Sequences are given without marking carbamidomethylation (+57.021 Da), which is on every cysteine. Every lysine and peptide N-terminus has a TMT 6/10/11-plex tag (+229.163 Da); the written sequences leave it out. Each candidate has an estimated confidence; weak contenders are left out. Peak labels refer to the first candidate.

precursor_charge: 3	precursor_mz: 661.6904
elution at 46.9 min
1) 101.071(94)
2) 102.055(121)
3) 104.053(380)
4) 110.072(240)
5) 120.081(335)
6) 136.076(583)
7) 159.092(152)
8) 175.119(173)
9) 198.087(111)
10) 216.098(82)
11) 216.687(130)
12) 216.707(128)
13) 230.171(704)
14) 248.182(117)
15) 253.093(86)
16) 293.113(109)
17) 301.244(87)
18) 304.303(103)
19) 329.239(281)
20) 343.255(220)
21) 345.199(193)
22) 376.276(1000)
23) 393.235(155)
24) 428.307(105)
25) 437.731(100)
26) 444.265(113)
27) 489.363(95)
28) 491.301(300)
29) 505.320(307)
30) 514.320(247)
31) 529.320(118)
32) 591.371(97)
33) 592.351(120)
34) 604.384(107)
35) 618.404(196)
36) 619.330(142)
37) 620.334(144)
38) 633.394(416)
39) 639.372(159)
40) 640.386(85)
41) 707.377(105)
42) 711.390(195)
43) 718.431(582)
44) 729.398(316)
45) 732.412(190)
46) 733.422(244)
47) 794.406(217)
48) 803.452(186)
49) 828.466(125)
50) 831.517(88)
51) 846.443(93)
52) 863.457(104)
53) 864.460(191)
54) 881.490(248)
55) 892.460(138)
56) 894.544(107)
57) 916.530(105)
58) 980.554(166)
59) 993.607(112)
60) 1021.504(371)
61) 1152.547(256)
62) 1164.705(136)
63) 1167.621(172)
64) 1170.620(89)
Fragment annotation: 376.276 y1+, 491.301 y2+, 604.384 y3+, 718.431 y5+, 831.517 y6+, 329.239 b1+, 729.398 b5+, 892.460 b6+, 1021.504 b7+, 1152.547 b8+, 711.390 b5-H2O+, 301.244 a1+, 102.055 immonium E, 104.053 immonium M, 136.076 immonium Y, 230.171 tag ion
Leading candidate: VPDSTYEMIGGLDK (prob. 0.98)
Elemental formula: C82[13C]8H145N17[15N]2O28S | Calculated monoisotopic mass: 1982.0436 Da | Precursor mass error: +2.9 ppm | Intensity explained: 42% | Backbone bonds with an ion: 9 of 13 | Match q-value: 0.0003 | Protein match: 26S proteasome regulatory subunit 8 (Psmc5, P62198) | Residues: 143-156 | Taxon: Rattus norvegicus | Measured neutral mass: 1982.049 Da | Order not fixed by the main ion series: P2-T5

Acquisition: The sample was prepared from Rattus norvegicus. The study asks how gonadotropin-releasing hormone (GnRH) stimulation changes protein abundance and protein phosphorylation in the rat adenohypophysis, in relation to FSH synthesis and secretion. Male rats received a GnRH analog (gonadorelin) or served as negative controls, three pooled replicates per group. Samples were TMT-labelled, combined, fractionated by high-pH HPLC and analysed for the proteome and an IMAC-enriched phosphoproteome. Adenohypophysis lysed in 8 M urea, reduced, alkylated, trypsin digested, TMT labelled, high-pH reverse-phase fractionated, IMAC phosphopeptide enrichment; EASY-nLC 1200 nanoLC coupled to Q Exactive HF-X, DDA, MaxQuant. Experimental condition: material: adenohypophysis; multiplexed conditions: negative control and GnRH (gonadorelin) treated. Proteolysis: trypsin. The fragments were produced by HCD.